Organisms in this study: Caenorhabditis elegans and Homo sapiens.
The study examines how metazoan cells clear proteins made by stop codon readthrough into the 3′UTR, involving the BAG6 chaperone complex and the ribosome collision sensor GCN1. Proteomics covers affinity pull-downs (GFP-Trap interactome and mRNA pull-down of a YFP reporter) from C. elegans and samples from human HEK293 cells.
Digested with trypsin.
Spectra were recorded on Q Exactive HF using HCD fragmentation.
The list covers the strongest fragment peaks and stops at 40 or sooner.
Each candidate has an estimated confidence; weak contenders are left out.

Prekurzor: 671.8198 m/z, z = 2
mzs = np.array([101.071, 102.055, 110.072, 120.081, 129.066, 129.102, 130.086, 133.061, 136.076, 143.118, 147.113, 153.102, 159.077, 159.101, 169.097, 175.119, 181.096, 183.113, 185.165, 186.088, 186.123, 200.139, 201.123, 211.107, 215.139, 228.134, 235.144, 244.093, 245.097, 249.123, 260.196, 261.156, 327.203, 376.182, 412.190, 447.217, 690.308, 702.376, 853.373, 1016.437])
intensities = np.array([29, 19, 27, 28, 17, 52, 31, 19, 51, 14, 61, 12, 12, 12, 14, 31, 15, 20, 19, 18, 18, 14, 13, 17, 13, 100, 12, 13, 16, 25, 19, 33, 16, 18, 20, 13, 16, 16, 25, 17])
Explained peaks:
147.11: y1+ +K
261.16: y3+ +GG
376.18: y4+ +N(+0.98)
447.22: y5+ +A
690.31: y7+ +NE
853.37: y8+ +Y
1016.44: y9+ +Y
228.13: b2+ +IN
327.20: b3+ +V
129.10: y1-H2O+
130.09: y1-NH3+
186.12: y2-H2O+
211.11: b2-NH3+
200.14: a2+
244.09: internal NE
102.06: imm(E)
136.08: imm(Y)
Candidates, best first:
#1 INVYYNEAN(+0.98)GGK (99%)
Modifications: deamidation on N9; Chemical formula: C59H87N15O21; Monoisotopic mass: 1341.6201 Da; Intensity explained: 55%; Cleavages seen: 8 of 11; Protein match: Tubulin beta chain (ben-1, Q18817); Protein positions: 47-58; Order taken from the database: I1-N2, N6-E7